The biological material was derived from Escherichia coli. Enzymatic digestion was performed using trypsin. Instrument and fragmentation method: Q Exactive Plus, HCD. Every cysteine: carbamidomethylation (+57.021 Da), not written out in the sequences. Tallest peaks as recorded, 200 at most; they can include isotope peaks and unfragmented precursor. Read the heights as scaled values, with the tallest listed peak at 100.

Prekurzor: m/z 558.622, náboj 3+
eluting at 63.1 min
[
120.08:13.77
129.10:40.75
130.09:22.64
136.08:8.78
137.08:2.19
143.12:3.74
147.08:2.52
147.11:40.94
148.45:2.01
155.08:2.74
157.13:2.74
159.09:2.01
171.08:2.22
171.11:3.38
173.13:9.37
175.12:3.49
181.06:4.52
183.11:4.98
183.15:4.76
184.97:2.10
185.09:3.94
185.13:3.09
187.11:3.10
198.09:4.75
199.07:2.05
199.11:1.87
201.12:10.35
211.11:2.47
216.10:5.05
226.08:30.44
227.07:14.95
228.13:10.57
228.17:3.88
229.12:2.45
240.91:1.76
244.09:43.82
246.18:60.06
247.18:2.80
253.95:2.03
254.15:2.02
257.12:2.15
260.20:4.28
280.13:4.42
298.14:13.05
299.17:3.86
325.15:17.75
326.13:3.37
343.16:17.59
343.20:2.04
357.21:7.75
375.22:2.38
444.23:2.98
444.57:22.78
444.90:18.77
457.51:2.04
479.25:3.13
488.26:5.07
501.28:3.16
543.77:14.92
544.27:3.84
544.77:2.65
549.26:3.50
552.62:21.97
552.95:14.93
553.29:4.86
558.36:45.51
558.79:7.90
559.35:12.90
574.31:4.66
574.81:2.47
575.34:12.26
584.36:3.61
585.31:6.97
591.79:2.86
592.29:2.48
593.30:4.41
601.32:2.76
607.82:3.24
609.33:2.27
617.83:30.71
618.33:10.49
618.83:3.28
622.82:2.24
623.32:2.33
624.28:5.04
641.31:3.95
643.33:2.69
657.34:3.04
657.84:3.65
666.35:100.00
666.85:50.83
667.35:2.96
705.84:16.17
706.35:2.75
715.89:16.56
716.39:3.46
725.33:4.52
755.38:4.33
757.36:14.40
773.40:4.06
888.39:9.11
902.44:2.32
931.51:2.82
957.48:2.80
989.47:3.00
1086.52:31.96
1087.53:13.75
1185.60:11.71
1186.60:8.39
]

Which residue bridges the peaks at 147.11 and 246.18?
For a gap of 99.07, the match is valine (V), with residue mass 99.07.

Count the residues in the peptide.
Residues: 15.

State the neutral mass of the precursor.
First m/z − 1.00728, then × 3: 1672.844 Da.

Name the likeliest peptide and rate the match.
QDVPSFRPGDTVEVK [firm]

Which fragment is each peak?
F immonium: 120.08
y1-H2O: 129.10
y1-NH3: 130.09
y1: 147.11
int PG: 155.08
int TV-CO: 173.13
int TV-H2O: 183.11
int PS: 185.09
int TV: 201.12
int VE-H2O: 211.11
a2: 216.10
b2-H2O: 226.08
b2-NH3: 227.07
y2-H2O: 228.17
int VE: 229.12
b2: 244.09
y2: 246.18
y2 iso1: 247.18
b3-H2O: 325.15
b3-NH3: 326.13
b3: 343.16
y3-H2O: 357.21
y3: 375.22
y12³⁺: 444.57
y12³⁺ iso1: 444.90
int PSFR: 488.26
parent-H2O³⁺: 552.62
parent-H2O³⁺ iso1: 552.95
parent-H2O³⁺ iso2: 553.29
y10²⁺: 574.31
y10²⁺ iso1: 574.81
y5: 575.34
int PSFRP: 585.31
y11²⁺: 617.83
y11²⁺ iso1: 618.33
y11²⁺ iso2: 618.83
b12-H2O²⁺: 641.31
y12-H2O²⁺: 657.34
y12-NH3²⁺: 657.84
y12²⁺: 666.35
y12²⁺ iso1: 666.85
y12²⁺ iso2: 667.35
b13-H2O²⁺: 705.84
y13²⁺: 715.89
y13²⁺ iso1: 716.39
b14-H2O²⁺: 755.38
y14²⁺: 773.40